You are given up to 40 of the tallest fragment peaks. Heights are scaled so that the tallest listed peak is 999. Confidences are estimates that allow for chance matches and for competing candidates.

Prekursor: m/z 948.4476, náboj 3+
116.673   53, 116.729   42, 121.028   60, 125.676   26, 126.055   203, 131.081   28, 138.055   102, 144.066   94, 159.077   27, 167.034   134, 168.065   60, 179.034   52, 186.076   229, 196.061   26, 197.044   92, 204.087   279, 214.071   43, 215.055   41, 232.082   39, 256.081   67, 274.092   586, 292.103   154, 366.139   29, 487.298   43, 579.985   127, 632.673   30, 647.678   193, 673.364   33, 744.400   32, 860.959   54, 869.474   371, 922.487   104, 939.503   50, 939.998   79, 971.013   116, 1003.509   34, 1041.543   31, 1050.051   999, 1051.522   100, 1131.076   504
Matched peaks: nothing assigned
Plausible peptides: no reliable match

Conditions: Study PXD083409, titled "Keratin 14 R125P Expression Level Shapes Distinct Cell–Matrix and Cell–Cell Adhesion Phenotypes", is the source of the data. The sample under study is from Homo sapiens. Recorded for this sample: material: integrin adhesion complexes from keratinocytes; time: 72 h culture; extract: DTBP-crosslinked integrin adhesion complex isolation, in-gel trypsin digestion. The protease used was trypsin. The experiment used Q Exactive HF as its mass spectrometer.